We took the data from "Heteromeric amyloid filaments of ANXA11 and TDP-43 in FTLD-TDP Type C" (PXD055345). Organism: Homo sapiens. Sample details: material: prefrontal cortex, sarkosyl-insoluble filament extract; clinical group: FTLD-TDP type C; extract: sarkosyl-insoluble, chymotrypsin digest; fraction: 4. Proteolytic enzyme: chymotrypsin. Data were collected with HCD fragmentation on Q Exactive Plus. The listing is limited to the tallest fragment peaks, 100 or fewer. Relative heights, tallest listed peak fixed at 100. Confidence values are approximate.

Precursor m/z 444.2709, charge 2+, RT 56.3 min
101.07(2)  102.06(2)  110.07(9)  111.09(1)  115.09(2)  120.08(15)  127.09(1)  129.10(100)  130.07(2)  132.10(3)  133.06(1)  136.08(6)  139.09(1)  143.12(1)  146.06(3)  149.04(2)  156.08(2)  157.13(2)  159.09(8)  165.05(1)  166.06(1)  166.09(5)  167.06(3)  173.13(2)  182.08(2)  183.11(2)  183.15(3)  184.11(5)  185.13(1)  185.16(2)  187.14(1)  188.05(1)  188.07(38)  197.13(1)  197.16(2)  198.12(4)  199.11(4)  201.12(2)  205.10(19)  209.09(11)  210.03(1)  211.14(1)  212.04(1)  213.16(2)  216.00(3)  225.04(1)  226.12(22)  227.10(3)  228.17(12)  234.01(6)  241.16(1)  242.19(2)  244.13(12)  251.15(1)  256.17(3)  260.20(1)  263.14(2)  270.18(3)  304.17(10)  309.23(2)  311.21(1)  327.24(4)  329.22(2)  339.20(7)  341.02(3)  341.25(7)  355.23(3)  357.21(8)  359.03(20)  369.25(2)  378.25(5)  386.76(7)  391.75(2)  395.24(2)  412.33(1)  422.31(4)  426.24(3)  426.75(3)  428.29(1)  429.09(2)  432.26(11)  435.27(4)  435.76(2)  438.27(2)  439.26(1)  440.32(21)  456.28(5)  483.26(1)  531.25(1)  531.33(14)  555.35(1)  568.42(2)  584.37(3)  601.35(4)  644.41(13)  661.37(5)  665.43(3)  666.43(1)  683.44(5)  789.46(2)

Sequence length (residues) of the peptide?
The peptide has 7 residues.

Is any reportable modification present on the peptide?
None to report.

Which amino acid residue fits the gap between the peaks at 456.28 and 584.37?
The difference is 128.09, which corresponds to lysine (K), residue mass 128.09.

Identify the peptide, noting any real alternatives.
DKLVKVW (0.99)

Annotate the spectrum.
b2-H2O at 226.12, internal LVKV at 440.32, y1 at 205.10, y4 at 531.33, y5 at 644.41, b2 at 244.13, y3 at 432.26, y2 at 304.17, b3 at 357.21, imm W at 159.09, y6²⁺ at 386.76, internal KLV at 341.25, b3-H2O at 339.20, b4 at 456.28, b6 at 683.44, y6-NH3²⁺ at 378.25, precursor-H2O²⁺ at 435.27, internal VKV at 327.24, b2-NH3 at 227.10, b6-H2O at 665.43, b5 at 584.37, a3 at 329.22, precursor-NH3²⁺ at 435.76, b4-H2O at 438.27, b4-NH3 at 439.26

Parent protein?
Small ribosomal subunit protein RACK1 (RACK1, P63244), residues 171 to 177.

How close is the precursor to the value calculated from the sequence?
Taking 444.2711 as the calculated m/z, the error equals -0.4 ppm.

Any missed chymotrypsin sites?
Yes: after L3 (1 in all).